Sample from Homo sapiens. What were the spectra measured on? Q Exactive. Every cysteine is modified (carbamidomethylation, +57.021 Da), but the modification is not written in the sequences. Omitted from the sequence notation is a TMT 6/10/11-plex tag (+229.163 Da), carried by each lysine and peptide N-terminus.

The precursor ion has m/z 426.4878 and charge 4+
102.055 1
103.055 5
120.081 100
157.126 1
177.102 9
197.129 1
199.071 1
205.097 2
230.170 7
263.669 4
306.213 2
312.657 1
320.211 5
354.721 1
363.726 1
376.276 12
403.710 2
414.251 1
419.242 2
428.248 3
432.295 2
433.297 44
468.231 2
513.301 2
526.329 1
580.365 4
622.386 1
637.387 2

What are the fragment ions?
{"Imm-F": 120.081, "y2": 433.297, "y1": 376.276, "GF-CO internal": 177.102, "tag ion": 230.170, "b4-H3PO4++": 320.211, "b3-H3PO4++": 263.669, "y3": 580.365, "b6-H3PO4++": 428.248, "b5-H2O++": 403.710, "y4": 637.387, "b8-H3PO4++": 513.301, "GF internal": 205.097, "b6-H2O++": 468.231, "Imm-E": 102.055, "b3++": 312.657, "b3-H3PO4": 526.329, "b5-H3PO4++": 363.726}

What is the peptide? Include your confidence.
- RAS[Phospho]LSEIGFGK [0.98]

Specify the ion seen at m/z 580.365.
The peak at m/z 580.365 belongs to y3, i.e. the last 3 residues (FGK), charge 1+.

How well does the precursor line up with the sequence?
The computed m/z is 426.4878; the error is therefore 0.0 ppm.